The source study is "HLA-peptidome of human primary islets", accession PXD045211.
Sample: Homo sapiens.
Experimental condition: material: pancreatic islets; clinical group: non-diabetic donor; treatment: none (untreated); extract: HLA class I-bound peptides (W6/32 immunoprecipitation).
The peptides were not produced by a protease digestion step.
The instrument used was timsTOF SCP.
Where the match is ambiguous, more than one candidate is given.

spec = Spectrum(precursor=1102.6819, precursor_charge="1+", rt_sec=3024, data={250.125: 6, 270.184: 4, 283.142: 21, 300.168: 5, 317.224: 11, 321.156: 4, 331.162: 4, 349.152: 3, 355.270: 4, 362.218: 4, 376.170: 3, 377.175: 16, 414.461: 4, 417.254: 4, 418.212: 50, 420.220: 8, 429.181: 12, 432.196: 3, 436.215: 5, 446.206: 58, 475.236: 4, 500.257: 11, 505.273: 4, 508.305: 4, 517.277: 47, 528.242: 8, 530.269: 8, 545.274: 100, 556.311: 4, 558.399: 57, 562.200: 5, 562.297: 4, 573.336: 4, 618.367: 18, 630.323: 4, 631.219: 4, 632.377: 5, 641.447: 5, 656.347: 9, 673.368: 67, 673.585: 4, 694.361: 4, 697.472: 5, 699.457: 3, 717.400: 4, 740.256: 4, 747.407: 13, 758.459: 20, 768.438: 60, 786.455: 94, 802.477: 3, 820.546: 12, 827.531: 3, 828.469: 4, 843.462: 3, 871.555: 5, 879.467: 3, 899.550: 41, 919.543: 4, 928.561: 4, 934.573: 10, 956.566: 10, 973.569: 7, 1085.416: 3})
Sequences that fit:
#1 PANYVKILGK: 99%
Modifications: none | Chemical formula: C52H87N13O13 | Calculated mass: 1101.6546 Da | Bonds covered: 8 of 9 | From protein: Peroxisomal membrane protein PEX13 (PEX13, Q92968) | Protein's organism: Homo sapiens | Neutral mass: 1101.675 Da | Order not fixed by the main ion series: P1-A2
Matched peaks:
283.142: b3
317.224: y3
349.152: int ANY
355.270: int KIL
418.212: a4
446.206: b4
505.273: int NYVK
517.277: a5
528.242: b5-NH3
545.274: b5
558.399: y5
656.347: b6-NH3
673.368: b6
758.459: a7
768.438: b7-H2O
786.455: b7
820.546: y7
871.555: a8
899.550: b8
928.561: a9
934.573: y8
956.566: b9